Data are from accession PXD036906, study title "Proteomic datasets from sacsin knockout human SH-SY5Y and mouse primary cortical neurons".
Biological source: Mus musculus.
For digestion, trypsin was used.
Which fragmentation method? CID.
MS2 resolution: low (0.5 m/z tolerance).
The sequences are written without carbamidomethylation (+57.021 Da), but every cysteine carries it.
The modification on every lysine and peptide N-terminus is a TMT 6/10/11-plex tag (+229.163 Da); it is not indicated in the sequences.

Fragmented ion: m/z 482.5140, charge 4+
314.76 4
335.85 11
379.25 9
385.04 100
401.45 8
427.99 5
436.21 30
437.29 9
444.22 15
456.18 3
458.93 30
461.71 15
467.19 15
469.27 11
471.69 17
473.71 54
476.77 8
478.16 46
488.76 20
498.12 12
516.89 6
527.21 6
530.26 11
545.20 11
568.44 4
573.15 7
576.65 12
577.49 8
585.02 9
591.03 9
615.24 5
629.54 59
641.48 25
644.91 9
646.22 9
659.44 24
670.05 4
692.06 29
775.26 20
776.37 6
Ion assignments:
* 335.85 = y5++
* 385.04 = y9+++
* 427.99 = y10+++
* 436.21 = y3
* 437.29 = y3 M+1
* 444.22 = b2
* 461.71 = y11+++
* 478.16 = precursor-H2O++++
* 516.89 = b7++
* 545.20 = b3
* 573.15 = y4
* 576.65 = y9++
* 629.54 = b9++
* 641.48 = y10++
* 646.22 = b4
* 670.05 = y5
* 692.06 = y11++
* 775.26 = b5
* 776.37 = b5 M+1
Call: TLTTETRPQPHFNR, 99%
PTMs: only the fixed ones
Formula: C81[13C]4H136N25[15N]O25
Precursor mass error: -0.3 ppm
Cleavages seen: 8 of 13
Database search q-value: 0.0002
Organism: Mus musculus
Neutral mass: 1926.027 Da